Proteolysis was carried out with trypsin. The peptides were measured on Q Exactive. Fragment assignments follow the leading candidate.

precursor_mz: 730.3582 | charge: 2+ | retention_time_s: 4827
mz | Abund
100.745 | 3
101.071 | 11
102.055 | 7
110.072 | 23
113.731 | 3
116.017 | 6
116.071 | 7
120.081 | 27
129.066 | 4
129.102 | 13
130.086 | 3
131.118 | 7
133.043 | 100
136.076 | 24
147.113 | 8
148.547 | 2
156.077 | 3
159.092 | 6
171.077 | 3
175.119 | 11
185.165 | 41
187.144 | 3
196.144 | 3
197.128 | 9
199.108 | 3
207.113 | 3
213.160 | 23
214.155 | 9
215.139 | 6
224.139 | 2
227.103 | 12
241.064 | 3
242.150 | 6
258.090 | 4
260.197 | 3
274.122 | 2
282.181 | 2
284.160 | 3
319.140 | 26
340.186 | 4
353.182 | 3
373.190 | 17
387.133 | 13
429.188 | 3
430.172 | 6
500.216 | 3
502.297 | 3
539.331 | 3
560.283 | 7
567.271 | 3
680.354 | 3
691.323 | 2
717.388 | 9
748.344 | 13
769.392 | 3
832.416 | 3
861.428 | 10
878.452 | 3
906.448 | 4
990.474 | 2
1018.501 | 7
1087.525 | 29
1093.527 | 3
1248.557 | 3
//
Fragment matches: Imm-Q at 101.07 | Imm-E at 102.06 | Imm-H at 110.07 | Imm-C(cam) at 133.04 | Imm-Y at 136.08 | a2 at 185.17 | b2 at 213.16 | y2 at 319.14 | internal PEL at 340.19 | b3 at 373.19 | internal C(+57.02)PE at 387.13 | y3-H2O at 429.19 | y3-NH3 at 430.17 | internal LC(+57.02)PE at 500.22 | y4 at 560.28 | y5 at 691.32 | y6 at 748.34 | b7 at 769.39 | y7 at 861.43 | y8 at 990.47 | y9 at 1087.53
Leading candidate: VLC(+57.02)PELGMLQHY
Chance of being right: 99%
Next best: n/a
PTMs: carbamidomethylation on C3 | Chemical formula: C65H102N16O18S2 | Precursor neutral mass: 1458.702 Da